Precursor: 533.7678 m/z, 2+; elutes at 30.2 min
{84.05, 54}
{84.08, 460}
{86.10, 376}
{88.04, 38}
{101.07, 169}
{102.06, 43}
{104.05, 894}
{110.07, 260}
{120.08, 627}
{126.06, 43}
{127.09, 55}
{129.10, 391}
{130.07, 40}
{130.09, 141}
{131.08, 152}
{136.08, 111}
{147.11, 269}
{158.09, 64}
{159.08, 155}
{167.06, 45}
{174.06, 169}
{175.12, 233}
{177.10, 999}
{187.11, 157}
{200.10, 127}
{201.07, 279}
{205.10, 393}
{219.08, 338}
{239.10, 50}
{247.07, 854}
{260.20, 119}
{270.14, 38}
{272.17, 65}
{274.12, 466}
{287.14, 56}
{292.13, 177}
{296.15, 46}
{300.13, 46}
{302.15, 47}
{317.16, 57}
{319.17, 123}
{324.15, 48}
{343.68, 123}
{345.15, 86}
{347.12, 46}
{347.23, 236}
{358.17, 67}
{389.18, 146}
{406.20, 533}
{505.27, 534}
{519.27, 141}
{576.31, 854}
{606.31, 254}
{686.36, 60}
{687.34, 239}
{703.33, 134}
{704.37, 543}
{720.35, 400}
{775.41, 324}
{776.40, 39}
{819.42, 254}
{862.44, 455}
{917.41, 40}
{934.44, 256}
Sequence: GFSAQAVSGSR - confident, 99%
Monoisotopic mass: 1065.5203 Da
Cleavages seen: 8 of 10
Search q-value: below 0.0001
From protein: SRCR domain-containing protein (DPMN_026702, A0A9D4LTW9)
Protein's organism: Dreissena polymorpha
Observed mass: 1065.521 Da
Order taken from the database: G1-F2, G9-S10
Explained peaks:
ion	m/z
y1	175.12
y3	319.17
y4	406.20
y5	505.27
y6	576.31
y7	704.37
y8	775.41
y9	862.44
b2	205.10
b3	292.13
y1-NH3	158.09
y3-NH3	302.15
y4-NH3	389.18
y7-H2O	686.36
y7-NH3	687.34
y7-H2O++	343.68
b3-H2O	274.12
a2	177.10
int(SA-CO)	131.08
int(SA)	159.08
int(VS)	187.11
int(AQ)	200.10
int(SAQ)	287.14
int(SAQA)	358.17
Q-NH3 immonium	84.05
Q immonium	101.07
F immonium	120.08

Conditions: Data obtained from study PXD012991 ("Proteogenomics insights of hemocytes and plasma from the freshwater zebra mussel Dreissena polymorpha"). This sample is of Dreissena polymorpha origin. Digest: trypsin. Spectra were acquired on Q Exactive.